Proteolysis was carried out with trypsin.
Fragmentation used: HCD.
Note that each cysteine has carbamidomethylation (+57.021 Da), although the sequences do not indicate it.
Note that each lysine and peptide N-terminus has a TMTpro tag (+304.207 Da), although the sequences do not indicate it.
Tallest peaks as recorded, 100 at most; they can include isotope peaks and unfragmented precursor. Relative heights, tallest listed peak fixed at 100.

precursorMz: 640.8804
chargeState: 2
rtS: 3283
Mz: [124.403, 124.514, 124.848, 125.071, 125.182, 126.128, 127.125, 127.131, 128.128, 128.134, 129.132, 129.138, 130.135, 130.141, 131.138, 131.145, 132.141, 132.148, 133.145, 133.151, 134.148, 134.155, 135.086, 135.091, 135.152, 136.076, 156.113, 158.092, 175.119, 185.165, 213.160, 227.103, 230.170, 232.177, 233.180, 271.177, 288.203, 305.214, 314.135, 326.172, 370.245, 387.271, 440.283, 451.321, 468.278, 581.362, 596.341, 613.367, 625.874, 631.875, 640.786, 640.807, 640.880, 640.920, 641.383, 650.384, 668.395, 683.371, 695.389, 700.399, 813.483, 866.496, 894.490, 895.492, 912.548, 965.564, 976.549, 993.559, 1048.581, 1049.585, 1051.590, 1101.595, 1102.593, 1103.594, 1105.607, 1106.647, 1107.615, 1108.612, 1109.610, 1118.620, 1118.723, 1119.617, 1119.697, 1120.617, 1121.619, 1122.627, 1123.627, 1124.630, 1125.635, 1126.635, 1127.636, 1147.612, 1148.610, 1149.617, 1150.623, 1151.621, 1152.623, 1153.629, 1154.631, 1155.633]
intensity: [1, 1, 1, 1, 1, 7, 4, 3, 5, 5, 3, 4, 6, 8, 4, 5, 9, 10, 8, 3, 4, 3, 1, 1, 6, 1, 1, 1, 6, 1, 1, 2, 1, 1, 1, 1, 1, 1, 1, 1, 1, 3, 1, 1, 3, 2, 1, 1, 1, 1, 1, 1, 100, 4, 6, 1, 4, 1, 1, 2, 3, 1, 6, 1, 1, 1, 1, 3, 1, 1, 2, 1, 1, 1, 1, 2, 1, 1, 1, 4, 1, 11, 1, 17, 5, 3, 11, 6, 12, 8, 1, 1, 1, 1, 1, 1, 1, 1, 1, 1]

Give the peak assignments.
126.128 tag reporter, 127.125 tag reporter, 127.131 tag reporter, 128.128 tag reporter, 128.134 tag reporter, 129.132 tag reporter, 129.138 tag reporter, 130.135 tag reporter, 130.141 tag reporter, 131.138 tag reporter, 131.145 tag reporter, 132.141 tag reporter, 132.148 tag reporter, 133.145 tag reporter, 133.151 tag reporter, 134.148 tag reporter, 134.155 tag reporter, 135.152 tag reporter, 136.076 immonium Y, 158.092 y1-17, 175.119 y1, 271.177 y2-17, 288.203 y2, 305.214 cleaved tag, 314.135 internal SPE, 326.172 internal PEV, 370.245 y3-17, 387.271 y3, 440.283 a1, 468.278 b1, 581.362 b2, 596.341 y5-17, 613.367 y5, 631.875 p-18^2, 640.880 p^2, 641.383 p^2 M+1, 650.384 b3-18, 668.395 b3, 683.371 y6-17, 700.399 y6, 813.483 y7, 866.496 a5, 894.490 b5, 895.492 b5 M+1, 965.564 a6, 993.559 b6, 1106.647 b7

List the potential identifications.
YLSPEVLR
How sure: firm, 99%

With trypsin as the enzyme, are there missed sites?
No missed sites.

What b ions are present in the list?
b1, b2, b3, b5, b6 and b7.